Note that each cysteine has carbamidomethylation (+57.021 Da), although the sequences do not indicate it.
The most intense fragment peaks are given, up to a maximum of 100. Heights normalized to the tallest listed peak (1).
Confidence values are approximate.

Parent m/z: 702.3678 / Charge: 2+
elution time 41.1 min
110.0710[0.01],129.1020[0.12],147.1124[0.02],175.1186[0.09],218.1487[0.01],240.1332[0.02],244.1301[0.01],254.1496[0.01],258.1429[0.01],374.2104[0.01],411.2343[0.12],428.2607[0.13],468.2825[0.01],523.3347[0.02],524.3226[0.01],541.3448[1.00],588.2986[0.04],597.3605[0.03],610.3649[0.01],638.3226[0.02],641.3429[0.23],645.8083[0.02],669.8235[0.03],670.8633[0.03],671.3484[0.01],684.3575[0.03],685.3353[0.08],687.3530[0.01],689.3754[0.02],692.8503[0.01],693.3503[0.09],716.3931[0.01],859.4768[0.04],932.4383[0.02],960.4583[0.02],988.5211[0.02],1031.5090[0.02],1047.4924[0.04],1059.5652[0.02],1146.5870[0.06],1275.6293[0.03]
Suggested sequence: KESAEGITLYHR - very high
Error: +0.4 ppm; Precursor neutral mass: 1402.721 Da; Order not shown by the fragments: G6-I7, T8-H11
Marked peaks:
ion	m/z
imm(H)	110.0710
y(1)	175.1186
b(2)-H2O	240.1332
b(2)	258.1429
y(11)++	638.3226
y(5)	689.3754
y(7)	859.4768
y(8)	988.5211
y(9)	1059.5652
y(10)	1146.5870
y(11)	1275.6293

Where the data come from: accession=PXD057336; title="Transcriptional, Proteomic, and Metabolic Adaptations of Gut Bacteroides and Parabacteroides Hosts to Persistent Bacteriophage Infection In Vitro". The peptides come from proteins digested with trypsin. Acquired on Orbitrap Exploris 480 with HCD.